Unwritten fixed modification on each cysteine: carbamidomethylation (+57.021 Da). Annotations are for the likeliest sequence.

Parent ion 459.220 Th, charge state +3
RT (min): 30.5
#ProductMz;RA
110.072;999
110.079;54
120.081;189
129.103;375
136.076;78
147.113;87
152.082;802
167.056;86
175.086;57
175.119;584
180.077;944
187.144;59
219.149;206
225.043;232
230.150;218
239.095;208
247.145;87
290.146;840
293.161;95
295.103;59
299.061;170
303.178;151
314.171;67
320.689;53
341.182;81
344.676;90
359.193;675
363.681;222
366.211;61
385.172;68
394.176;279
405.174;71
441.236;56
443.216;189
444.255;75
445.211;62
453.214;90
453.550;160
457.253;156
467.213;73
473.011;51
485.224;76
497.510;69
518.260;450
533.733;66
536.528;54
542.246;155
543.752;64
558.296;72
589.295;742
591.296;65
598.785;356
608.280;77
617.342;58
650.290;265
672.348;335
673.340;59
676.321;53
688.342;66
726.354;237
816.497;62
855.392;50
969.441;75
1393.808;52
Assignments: imm. H (110.072) | a1 (152.082) | y1 (175.119) | b1 (180.077) | y2 (290.146) | b2 (293.161) | y6++ (363.681) | b6-H2O++ (385.172) | b6++ (394.176) | y3 (405.174) | precursor-H2O+++ (453.214) | y8++ (485.224) | y4 (518.260) | y9-NH3++ (533.733) | y9++ (542.246) | b9++ (543.752) | y5 (589.295) | y10++ (598.785) | b5 (650.290) | y6 (726.354) | y7 (855.392) | y8 (969.441)
Putative peptide: (+42.01)-HLNNEHALDDR, strong, 90%
Chemical formula: C56H86N20O21; Monoisotopic mass: 1374.6276 Da; Bond coverage: 10 of 10; Protein match: Forkhead box protein P2 (FOXP2, O15409); Order taken from the database: none

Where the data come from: The specimen is from Homo sapiens. The digestion used trypsin. The fragments were produced by HCD.